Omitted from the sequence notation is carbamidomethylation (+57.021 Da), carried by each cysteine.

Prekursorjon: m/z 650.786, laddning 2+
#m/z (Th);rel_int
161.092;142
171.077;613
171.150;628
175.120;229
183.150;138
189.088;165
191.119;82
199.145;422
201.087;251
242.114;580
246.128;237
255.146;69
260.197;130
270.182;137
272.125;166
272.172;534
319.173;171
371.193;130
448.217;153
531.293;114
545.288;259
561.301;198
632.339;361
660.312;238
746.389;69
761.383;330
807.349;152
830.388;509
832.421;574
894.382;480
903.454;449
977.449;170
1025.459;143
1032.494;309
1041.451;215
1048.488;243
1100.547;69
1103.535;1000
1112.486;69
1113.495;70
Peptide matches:
* STAFSM(ox)DCIPR	high
Backbone bonds with an ion: 8 of 10; Precursor neutral mass: 1299.557 Da; Residues the ladder does not order: S1-T2, C8-I9
Fragment matches: a2 = 161.092, b2-H2O = 171.077, y1 = 175.120, b2 = 189.088, b3-H2O = 242.114, y2-NH3 = 255.146, y2 = 272.172, y4 = 545.288, y5 = 660.312, y6 = 807.349, y7-CH4SO = 830.388, y7 = 894.382, y8-CH4SO = 977.449, y8 = 1041.451, y9-CH4SO = 1048.488, y9 = 1112.486, y9 isotope = 1113.495

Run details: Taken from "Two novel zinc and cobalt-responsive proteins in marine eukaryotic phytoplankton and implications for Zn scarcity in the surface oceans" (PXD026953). Sample conditions: organism: Thalassiosira pseudonana; strain: CCMP1335; material: whole cells; treatment: cobalt added (no zinc); time: log phase; medium: EDTA-buffered trace metal seawater medium. Proteins were proteolysed with trypsin. The instrument in this experiment was Q Exactive.